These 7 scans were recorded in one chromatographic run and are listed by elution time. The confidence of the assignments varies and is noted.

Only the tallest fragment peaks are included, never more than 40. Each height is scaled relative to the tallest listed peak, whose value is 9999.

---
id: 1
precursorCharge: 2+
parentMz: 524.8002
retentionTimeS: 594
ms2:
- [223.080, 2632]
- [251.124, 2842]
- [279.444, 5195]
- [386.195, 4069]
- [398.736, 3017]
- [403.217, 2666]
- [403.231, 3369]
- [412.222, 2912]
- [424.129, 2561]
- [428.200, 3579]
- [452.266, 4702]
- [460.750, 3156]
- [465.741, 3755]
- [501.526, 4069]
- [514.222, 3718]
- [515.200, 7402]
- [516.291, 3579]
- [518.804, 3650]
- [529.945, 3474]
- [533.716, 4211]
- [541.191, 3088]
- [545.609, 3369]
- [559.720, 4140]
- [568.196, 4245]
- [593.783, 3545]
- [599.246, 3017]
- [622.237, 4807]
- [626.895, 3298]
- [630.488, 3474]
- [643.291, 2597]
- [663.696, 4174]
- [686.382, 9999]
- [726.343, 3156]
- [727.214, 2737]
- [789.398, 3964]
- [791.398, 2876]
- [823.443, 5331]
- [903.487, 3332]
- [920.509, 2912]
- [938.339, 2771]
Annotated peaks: 686.382 = y6+; 823.443 = y7+ +H; 412.222 = y7++; 460.750 = y8++ +P; 789.398 = b7+; 403.217 = y7-H2O++; 386.195 = b7-H2O++; 516.291 = precursor-NH3++
Likeliest peptide: KPHTSTHLK 75%
Neutral mass: 1047.586 Da

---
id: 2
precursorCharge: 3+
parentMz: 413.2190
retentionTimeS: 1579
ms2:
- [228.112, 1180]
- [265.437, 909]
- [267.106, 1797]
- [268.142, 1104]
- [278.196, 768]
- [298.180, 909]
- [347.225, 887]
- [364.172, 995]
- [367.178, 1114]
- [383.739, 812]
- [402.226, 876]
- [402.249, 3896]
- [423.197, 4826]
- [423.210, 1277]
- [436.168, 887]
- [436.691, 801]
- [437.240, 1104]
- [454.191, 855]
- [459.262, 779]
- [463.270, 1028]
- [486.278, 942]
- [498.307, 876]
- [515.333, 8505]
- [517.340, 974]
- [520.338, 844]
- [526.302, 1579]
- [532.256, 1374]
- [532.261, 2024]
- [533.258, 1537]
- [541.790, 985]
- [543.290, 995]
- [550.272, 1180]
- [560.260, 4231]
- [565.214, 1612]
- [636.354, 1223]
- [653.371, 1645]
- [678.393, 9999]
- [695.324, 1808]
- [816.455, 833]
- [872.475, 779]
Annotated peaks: none made
Likeliest peptide: unknown
Neutral mass: 1236.635 Da

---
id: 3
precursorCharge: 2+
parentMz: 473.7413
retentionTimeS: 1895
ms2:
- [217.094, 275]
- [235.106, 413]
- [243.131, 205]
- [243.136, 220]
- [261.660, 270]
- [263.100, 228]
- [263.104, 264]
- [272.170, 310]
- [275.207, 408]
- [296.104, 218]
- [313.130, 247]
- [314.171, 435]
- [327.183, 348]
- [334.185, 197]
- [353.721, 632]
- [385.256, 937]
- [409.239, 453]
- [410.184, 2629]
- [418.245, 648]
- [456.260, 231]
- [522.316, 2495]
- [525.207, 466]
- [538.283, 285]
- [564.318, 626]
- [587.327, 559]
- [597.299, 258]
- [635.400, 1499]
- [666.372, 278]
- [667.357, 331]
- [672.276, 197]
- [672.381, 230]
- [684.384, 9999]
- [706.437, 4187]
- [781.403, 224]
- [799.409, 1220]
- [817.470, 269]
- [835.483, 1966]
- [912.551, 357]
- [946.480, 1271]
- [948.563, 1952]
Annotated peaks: none made
Likeliest peptide: no peptide assigned
Neutral mass: 945.468 Da

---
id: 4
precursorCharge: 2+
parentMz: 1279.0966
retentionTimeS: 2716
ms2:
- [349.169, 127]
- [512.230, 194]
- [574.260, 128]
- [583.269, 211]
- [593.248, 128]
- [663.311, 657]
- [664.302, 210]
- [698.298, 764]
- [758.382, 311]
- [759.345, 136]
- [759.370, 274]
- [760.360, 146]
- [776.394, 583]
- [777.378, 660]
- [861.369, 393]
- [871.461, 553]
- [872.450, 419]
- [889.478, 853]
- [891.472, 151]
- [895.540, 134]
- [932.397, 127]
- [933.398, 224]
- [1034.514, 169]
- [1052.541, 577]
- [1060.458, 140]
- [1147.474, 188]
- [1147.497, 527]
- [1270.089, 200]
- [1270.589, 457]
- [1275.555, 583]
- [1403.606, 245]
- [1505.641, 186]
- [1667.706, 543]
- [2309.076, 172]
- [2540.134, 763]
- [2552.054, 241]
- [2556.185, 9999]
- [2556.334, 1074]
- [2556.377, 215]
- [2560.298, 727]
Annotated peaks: none made
Likeliest peptide: no confident match
Neutral mass: 2556.179 Da
Some peaks fit a peptide that may have been co-isolated: TFNTQAIIYTQGASQAYDAYDSK, 2+, precursor 1278.60. Ions: 349.169 = y3+; 583.269 = y5+; 663.311 = b6+; 698.298 = y6+; 776.394 = b7+; 889.478 = b8+; 932.397 = y8+; 1052.541 = b9+; 1060.458 = y9+; 1147.497 = y10+; 1275.555 = y12+; 1403.606 = y13+

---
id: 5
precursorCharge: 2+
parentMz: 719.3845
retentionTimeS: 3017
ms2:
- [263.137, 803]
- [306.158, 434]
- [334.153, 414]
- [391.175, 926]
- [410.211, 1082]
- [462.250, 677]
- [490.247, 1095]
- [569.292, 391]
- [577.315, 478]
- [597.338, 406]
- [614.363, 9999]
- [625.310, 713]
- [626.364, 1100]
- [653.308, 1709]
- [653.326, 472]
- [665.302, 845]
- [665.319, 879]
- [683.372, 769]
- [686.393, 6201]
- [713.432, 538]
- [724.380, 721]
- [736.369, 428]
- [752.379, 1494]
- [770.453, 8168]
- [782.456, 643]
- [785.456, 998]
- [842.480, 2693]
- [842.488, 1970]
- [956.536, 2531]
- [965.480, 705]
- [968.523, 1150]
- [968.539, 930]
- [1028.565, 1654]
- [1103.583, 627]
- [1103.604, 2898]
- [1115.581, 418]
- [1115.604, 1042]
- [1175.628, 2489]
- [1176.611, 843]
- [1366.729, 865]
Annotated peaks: 490.247 = y4+; 653.308 = y5+ +Y; 752.379 = y6+ +V; 1366.729 = y12+; 686.393 = b7+; 785.456 = b8+ +V
Likeliest peptide: AFISGIPVYDEVK 45%
Neutral mass: 1436.754 Da

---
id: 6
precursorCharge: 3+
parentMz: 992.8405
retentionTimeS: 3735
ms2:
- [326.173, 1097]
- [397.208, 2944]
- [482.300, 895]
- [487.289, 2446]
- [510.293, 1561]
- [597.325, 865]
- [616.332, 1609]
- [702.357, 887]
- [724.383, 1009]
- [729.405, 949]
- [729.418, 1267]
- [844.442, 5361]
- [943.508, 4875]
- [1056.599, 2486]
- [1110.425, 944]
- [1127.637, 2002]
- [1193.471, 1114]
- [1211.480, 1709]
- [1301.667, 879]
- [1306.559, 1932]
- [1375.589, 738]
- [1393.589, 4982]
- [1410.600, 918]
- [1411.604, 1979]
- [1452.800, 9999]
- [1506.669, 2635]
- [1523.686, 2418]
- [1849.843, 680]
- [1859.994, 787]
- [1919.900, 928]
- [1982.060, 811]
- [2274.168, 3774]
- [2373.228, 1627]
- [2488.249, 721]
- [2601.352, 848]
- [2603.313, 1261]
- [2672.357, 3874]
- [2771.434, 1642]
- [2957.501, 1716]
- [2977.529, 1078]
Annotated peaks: none made
Likeliest peptide: not identified
Neutral mass: 2975.500 Da
Some peaks fit a peptide that may have been co-isolated: GFVANNVDEAVAAAEKLTTETGAQGWVVK, 3+, precursor 992.50. Ions: 702.357 = b7+; 1859.994 = y18+; 2274.168 = y22+; 2373.228 = y23+; 2672.357 = y26+; 2771.434 = y27+

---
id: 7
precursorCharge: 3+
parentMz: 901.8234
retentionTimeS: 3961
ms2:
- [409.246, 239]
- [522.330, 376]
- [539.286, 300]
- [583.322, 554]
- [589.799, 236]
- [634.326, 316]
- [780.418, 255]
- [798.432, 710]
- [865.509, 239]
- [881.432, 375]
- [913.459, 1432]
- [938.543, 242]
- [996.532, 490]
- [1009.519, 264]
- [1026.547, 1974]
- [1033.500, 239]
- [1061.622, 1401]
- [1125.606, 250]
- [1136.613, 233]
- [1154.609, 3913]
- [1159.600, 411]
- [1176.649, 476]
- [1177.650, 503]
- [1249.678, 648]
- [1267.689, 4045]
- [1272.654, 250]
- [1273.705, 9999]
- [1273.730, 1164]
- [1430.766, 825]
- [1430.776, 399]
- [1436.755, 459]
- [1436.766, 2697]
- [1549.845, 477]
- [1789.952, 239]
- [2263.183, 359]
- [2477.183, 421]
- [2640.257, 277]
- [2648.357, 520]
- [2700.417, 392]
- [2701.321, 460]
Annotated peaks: none made
Likeliest peptide: no confident match
Neutral mass: 2702.448 Da

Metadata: This one is from Chryseobacterium nematophagum. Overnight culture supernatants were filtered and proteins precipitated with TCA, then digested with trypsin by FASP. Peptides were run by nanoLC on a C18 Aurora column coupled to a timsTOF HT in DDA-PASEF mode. Sample details: material: culture supernatant (secreted proteins); genotype: wild type; time: overnight culture; extract: TCA precipitation. Protein cleavage by trypsin. Spectrometer: timsTOF HT.